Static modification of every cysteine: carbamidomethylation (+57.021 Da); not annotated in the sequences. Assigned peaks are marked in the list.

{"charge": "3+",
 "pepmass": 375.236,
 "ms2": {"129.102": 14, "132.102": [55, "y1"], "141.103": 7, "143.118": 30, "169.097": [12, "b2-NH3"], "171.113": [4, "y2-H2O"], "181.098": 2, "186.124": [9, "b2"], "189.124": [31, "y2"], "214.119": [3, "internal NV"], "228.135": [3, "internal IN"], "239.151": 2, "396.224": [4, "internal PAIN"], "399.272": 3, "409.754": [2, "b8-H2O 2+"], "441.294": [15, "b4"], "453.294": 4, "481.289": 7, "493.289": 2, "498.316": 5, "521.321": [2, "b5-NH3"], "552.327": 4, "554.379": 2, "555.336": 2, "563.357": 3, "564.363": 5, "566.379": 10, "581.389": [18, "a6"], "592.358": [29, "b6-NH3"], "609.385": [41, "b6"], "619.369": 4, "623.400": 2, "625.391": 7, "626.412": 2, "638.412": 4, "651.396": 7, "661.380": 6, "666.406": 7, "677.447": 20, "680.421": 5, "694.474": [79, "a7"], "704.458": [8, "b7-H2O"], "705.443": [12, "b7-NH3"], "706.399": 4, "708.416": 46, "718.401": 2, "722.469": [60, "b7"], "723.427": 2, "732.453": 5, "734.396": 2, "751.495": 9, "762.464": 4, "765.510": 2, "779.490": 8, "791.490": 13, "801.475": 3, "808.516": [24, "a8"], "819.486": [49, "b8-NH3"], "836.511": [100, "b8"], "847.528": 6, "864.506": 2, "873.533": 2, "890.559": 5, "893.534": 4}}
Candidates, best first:
  KGVRPAINVGL	99%
Theoretical neutral mass: 1122.6873 Da
Bond coverage: 7 of 10
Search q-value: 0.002
From protein: ATP synthase subunit alpha, mitochondrial (atp-1, Q9XXK1)
Organism: Caenorhabditis elegans
Precursor neutral mass: 1122.686 Da

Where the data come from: The sample derives from Caenorhabditis elegans. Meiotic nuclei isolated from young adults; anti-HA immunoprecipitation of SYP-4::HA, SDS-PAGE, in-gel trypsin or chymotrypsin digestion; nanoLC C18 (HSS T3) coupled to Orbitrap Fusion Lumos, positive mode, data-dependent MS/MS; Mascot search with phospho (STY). Sample conditions: strain: syp-4::ha(ie29); gfp::cosa-1(meIs8); genotype: HA-tagged SYP-4, GFP-tagged COSA-1; material: meiotic nuclei from germline; time: young adult (48 hours after L1); medium: peptone-enriched nematode growth medium with E. coli OP50; treatment: bait: anti-HA antibody (SYP-4::HA); extract: anti-HA immunoprecipitation, in-gel digestion. The proteins had been digested by chymotrypsin.